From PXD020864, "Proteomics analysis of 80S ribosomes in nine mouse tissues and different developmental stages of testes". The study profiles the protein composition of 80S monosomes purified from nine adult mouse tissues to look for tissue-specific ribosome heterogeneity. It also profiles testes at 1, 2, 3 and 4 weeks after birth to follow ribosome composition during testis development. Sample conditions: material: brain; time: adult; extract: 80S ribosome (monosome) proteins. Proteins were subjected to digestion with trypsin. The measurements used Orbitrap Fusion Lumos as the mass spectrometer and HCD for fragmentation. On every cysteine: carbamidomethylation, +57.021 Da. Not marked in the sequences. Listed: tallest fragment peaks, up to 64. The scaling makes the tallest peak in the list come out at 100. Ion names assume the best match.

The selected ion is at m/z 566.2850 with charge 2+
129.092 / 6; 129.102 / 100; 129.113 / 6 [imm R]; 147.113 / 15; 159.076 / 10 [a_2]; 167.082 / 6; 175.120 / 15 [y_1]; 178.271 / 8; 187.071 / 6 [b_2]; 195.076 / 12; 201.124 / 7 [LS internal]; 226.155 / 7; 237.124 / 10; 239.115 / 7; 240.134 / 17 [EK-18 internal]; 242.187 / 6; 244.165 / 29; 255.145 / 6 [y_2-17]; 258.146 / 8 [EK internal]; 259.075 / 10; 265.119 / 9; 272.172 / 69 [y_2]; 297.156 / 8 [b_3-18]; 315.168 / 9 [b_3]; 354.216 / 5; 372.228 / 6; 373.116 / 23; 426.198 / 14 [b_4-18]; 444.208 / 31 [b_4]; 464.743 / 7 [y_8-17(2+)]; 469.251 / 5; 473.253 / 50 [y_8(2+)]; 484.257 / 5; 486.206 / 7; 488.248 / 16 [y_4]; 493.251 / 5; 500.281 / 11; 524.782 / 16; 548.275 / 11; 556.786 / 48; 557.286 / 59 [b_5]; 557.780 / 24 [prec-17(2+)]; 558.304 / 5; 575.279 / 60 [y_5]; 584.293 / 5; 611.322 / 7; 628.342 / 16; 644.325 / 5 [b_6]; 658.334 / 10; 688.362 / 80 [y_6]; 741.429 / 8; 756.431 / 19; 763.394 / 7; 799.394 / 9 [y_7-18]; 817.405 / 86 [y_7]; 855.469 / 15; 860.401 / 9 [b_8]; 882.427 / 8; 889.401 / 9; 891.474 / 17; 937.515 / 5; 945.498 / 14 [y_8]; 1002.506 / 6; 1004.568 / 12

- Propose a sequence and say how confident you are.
  GEKELSSEPR (0.99)

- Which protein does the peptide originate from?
  Microtubule-associated protein 1A (Map1a, Q9QYR6), residues 494 to 503.